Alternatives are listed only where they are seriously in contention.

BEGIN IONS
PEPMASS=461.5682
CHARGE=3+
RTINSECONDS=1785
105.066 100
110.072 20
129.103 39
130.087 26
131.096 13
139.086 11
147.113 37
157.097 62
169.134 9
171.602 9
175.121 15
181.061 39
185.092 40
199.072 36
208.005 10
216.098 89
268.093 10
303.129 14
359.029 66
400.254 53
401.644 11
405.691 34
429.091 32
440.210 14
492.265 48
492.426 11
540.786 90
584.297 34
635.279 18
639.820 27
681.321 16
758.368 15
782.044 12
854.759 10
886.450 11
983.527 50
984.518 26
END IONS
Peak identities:
147.113  y1 +K
400.254  y4 +GPV
758.368  y7 +END
886.450  y8 +K
983.527  y9 +P
492.265  y9^2
540.786  y10^2 +P
584.297  y11^2 +S
216.098  b2 +SQ
303.129  b3 +S
129.103  y1-H2O
130.087  y1-NH3
639.820  y12-NH3^2
199.072  b2-NH3
157.097  internal-SP-CO
185.092  internal-SP
681.321  internal-PPKEND
Proposed sequence: SQSPPKENDGPVK 99%
Formula: C58H95N17O22 | Explained intensity: 59% | Bond coverage: 7 of 12 | Taxon: Physcomitrium patens

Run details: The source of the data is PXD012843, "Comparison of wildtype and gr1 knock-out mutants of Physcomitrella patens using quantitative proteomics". In terms of species, the sample is from Physcomitrium patens. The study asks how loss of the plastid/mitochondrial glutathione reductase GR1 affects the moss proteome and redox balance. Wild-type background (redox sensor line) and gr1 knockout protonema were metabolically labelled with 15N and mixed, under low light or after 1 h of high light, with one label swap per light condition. Peptides were produced with trypsin as the protease. Note that the data were acquired on Q Exactive with HCD fragmentation.